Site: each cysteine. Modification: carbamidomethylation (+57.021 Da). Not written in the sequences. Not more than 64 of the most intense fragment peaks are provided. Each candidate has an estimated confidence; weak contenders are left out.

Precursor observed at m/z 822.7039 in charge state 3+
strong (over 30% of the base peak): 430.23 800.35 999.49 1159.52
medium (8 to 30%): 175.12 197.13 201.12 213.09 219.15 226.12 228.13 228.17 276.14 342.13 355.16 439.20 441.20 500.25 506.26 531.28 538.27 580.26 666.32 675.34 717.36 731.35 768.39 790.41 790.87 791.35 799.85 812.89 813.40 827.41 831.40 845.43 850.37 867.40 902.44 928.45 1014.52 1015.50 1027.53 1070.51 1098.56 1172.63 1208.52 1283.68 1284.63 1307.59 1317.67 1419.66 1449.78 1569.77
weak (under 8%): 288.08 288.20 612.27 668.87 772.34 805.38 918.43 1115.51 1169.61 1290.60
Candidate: FQYVQSNPDEVCPANWTPGEK (confidence 0.99)
Calculated monoisotopic mass: 2465.0958 Da
Matched intensity: 53%
Bond coverage: 13 of 20
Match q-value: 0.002
Measured neutral mass: 2465.090 Da
Stretches of unproven order: F1-Q2, S6-N7, P8-E10, P18-K21
Peak identities:
213.09 → int. PD
228.13 → int. VQ
276.14 → b2
342.13 → int. PDE
430.23 → y4
439.20 → b3
441.20 → int. PDEV
500.25 → y9++
531.28 → y5
538.27 → b4
580.26 → y10++
666.32 → b5
717.36 → y6
791.35 → y14-H2O++
800.35 → y14++
831.40 → y7
850.37 → b7-NH3
867.40 → b7
902.44 → y8
999.49 → y9
1159.52 → y10
1208.52 → b10
1307.59 → b11

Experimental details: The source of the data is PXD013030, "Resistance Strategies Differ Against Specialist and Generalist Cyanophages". Proteins extracted in 2% SDC with sonication, reduced, alkylated and digested twice with trypsin, desalted on C18 tips; label-free reverse-phase nanoLC (180 min gradient) on a Q Exactive Plus, positive mode, top-10 HCD. Sample details: organism: Synechococcus; treatment: cyanophage infection. Proteins were proteolysed with trypsin. Method used for fragmentation: HCD.